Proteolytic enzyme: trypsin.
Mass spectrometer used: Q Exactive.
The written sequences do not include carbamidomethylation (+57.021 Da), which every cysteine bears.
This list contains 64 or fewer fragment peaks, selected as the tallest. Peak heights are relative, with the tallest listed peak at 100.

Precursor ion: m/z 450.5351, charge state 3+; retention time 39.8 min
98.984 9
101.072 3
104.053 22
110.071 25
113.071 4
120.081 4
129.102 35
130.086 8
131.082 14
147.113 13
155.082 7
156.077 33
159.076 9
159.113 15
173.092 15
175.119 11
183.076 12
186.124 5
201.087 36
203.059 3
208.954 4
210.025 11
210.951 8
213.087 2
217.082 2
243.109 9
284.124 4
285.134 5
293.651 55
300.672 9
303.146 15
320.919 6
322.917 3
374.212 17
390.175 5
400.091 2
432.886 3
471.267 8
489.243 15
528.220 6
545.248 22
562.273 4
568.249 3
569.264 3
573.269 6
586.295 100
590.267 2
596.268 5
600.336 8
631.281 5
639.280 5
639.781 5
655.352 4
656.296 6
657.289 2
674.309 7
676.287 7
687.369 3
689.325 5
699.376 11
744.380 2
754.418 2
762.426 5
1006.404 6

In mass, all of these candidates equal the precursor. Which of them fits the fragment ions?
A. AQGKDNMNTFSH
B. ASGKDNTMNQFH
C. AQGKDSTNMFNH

ASGKDNTMNQFH, labeled B.

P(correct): 0.99
Peaks accounted for:
imm(Q) 101.072
imm(M) 104.053
imm(H) 110.071
imm(F) 120.081
a2 131.082
y1 156.077
b2 159.076
y2-H2O 285.134
y2 303.146
int(NQF) 390.175
y4-NH3 528.220
y4 545.248
b6 573.269
y10 2+ 596.268
y11 2+ 639.781
b7-H2O 656.296
b7-NH3 657.289
b7 674.309
y5 676.287
y8 1006.404